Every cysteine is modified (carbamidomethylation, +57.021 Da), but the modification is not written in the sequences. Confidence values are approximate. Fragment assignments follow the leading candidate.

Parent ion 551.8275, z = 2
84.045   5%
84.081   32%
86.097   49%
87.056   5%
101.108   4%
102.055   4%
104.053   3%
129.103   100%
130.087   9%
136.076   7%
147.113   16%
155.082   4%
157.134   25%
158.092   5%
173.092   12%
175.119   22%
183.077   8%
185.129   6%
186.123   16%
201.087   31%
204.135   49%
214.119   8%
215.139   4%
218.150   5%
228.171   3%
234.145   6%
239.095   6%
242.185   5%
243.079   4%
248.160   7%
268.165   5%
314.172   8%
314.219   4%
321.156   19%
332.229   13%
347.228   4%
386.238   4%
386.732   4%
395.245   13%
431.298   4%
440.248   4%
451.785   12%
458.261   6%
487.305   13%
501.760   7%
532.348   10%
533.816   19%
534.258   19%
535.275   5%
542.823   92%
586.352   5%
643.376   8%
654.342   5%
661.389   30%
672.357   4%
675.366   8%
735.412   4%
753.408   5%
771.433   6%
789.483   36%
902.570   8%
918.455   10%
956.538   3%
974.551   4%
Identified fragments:
* 84.045 = Imm-E-H2O
* 84.081 = Imm-K-NH3
* 86.097 = Imm-L/I
* 101.108 = Imm-K
* 102.055 = a_1
* 129.103 = y_1-H2O
* 130.087 = y_1-NH3
* 147.113 = y_1
* 157.134 = internal-AI-CO
* 173.092 = a_2
* 183.077 = b_2-H2O
* 185.129 = internal-AI
* 186.123 = y_2-H2O
* 201.087 = b_2
* 204.135 = y_2
* 228.171 = internal-VK
* 242.185 = internal-IK
* 314.172 = b_3
* 314.219 = y_3-H2O
* 332.229 = y_3
* 386.238 = y_7-H2O^2+
* 386.732 = y_7-NH3^2+
* 395.245 = y_7^2+
* 431.298 = y_4
* 451.785 = y_8^2+
* 458.261 = internal-KETV
* 487.305 = y_9^2+
* 532.348 = y_5
* 542.823 = parent-H2O^2+
* 643.376 = y_6-H2O
* 654.342 = b_6-H2O
* 661.389 = y_6
* 672.357 = b_6
* 753.408 = b_7-H2O
* 771.433 = b_7
* 789.483 = y_7
* 902.570 = y_8
* 956.538 = b_9
Peptide candidates:
- EAIKETVKGK 0.99
PTMs: none; Mass error: +1.0 ppm; Intensity explained: 77%; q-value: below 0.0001; Organism: Staphylococcus aureus; Measured neutral mass: 1101.640 Da; Stretches of unproven order: none

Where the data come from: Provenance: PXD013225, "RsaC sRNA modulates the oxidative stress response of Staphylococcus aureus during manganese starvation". Material from Staphylococcus aureus was analysed. The study examines how the atypical small RNA RsaC of Staphylococcus aureus controls the oxidative stress response, manganese import and nutritional immunity. Label-free proteomics compared cytoplasmic proteins of tested strains grown for 6 h in BHI or in manganese-depleted (chelex-treated) BHI with or without added MnCl2. Conditions of this sample: material: cytoplasmic proteins; method: label-free nanoLC-MS/MS. Proteins were cut into peptides with trypsin.